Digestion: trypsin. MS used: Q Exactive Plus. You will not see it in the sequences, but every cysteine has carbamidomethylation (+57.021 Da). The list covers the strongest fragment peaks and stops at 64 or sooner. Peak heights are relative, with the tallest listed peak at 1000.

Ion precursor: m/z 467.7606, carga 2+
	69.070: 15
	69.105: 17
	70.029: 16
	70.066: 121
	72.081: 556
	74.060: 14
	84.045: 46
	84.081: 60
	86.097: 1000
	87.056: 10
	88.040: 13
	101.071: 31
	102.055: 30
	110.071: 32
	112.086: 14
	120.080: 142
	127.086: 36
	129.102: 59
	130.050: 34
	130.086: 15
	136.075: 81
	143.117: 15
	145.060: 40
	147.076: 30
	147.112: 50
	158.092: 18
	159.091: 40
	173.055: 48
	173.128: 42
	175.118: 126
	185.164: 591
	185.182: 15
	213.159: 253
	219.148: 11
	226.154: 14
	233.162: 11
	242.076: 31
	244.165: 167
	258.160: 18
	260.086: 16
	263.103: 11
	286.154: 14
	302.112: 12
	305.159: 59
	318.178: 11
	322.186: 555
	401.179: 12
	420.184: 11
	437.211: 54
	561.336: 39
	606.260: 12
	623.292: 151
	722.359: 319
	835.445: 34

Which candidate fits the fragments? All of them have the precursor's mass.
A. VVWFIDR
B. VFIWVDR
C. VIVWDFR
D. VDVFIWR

Which one? C, VIVWDFR.

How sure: 0.99
Peak labels:
175.118 → y1+
322.186 → y2+
437.211 → y3+
623.292 → y4+
722.359 → y5+
835.445 → y6+
213.159 → b2+
158.092 → y1-NH3+
305.159 → y2-NH3+
420.184 → y3-NH3+
606.260 → y4-NH3+
185.164 → a2+
258.160 → internal-VW-CO
263.103 → internal-DF
286.154 → internal-VW
302.112 → internal-WD
401.179 → internal-VWD
72.081 → imm. V
86.097 → imm. L/I
88.040 → imm. D
112.086 → imm. R-NH3
120.080 → imm. F
159.091 → imm. W